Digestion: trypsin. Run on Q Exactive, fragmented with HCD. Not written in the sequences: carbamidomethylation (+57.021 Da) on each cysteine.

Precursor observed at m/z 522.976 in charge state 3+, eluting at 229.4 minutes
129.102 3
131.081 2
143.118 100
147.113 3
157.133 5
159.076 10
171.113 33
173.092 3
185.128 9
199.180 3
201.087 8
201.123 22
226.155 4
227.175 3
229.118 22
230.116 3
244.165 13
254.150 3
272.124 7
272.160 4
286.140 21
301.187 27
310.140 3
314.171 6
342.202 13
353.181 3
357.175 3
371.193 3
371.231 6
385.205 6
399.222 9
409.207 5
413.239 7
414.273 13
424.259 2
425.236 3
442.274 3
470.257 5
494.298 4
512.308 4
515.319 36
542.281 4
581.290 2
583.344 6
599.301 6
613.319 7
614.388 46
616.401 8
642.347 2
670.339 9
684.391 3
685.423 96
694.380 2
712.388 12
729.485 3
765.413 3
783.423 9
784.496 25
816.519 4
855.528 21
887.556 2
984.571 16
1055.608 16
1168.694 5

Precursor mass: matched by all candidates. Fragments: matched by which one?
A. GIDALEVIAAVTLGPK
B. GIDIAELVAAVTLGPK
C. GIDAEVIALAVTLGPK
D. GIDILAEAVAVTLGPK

Candidate D: GIDILAEAVAVTLGPK.

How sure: 0.99
Fragment ions: y_1-18 at 129.10, a_2 at 143.12, y_1 at 147.11, internal-LA-28 at 157.13, b_2 at 171.11, internal-AE-28 at 173.09, internal-LA at 185.13, internal-IL-28 at 199.18, internal-AE at 201.09, internal-VT at 201.12, y_2-18 at 226.16, internal-IL at 227.18, internal-ID at 229.12, y_2 at 244.17, internal-AVT-18 at 254.15, internal-AEA at 272.12, internal-AVT at 272.16, b_3 at 286.14, y_3 at 301.19, internal-LAE at 314.17, internal-IDI at 342.20, internal-AEAV at 371.19, a_4 at 371.23, internal-LAEA at 385.21, b_4 at 399.22, internal-DILA at 413.24, y_4 at 414.27, b_5-18 at 494.30, b_5 at 512.31, y_5 at 515.32, b_6 at 583.34, y_6 at 614.39, a_7 at 684.39, y_7 at 685.42, b_7-18 at 694.38, b_7 at 712.39, b_8-18 at 765.41, b_8 at 783.42, y_8 at 784.50, y_9 at 855.53, y_10 at 984.57, y_11 at 1055.61, y_12 at 1168.69